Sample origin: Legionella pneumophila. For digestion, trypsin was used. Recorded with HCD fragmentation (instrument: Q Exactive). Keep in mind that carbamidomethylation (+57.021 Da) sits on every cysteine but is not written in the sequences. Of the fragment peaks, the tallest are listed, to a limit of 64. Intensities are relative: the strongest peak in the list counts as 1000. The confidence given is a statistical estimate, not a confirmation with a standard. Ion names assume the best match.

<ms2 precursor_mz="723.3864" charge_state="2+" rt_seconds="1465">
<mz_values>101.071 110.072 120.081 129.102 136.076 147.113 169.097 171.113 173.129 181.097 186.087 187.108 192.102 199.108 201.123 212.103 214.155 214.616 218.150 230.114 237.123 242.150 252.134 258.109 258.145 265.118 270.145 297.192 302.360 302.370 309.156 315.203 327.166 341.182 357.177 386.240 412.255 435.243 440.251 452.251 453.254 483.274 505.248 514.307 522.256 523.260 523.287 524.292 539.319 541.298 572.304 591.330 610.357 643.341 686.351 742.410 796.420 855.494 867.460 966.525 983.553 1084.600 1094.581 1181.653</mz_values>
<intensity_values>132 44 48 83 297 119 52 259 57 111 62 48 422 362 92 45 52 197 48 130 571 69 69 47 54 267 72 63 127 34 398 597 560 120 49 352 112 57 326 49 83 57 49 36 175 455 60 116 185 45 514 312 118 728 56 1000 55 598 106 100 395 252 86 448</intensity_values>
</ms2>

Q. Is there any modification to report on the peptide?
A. Negative.

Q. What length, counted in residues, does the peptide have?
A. The peptide has 14 residues.

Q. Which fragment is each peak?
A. 147.113 [y1], 218.150 [y2], 315.203 [y3], 386.240 [y4], 572.304 [y6], 643.341 [y7], 742.410 [y8], 855.494 [y9], 983.553 [y10], 1084.600 [y11], 1181.653 [y12], 591.330 [y12(2+)], 265.118 [b2], 129.102 [y1-H2O], 201.123 [y2-NH3], 297.192 [y3-H2O], 966.525 [y10-NH3], 483.274 [y10-H2O(2+)], 686.351 [b6-H2O], 237.123 [a2], 169.097 [int AP], 171.113 [int VA], 181.097 [int TP-H2O], 199.108 [int TP], 212.103 [int TQ-H2O], 214.155 [int QI-CO], 230.114 [int TQ], 242.150 [int QI], 258.109 [int AGE], 309.156 [int PTQ-H2O], 327.166 [int PTQ], 357.177 [int VAGE], 412.255 [int QIVA], 440.251 [int PTQI], 539.319 [int PTQIV], 610.357 [int PTQIVA], 101.071 [immonium Q], 136.076 [immonium Y]

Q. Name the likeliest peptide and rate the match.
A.
#1 YTPTQIVAGEAPAK, 0.99

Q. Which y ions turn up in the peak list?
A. y1, y2, y3, y4, y6, y7, y8, y9, y10, y11 and y12.

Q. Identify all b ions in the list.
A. b2.

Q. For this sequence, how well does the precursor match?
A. From the calculated m/z, 723.3854, an error of +1.4 ppm follows.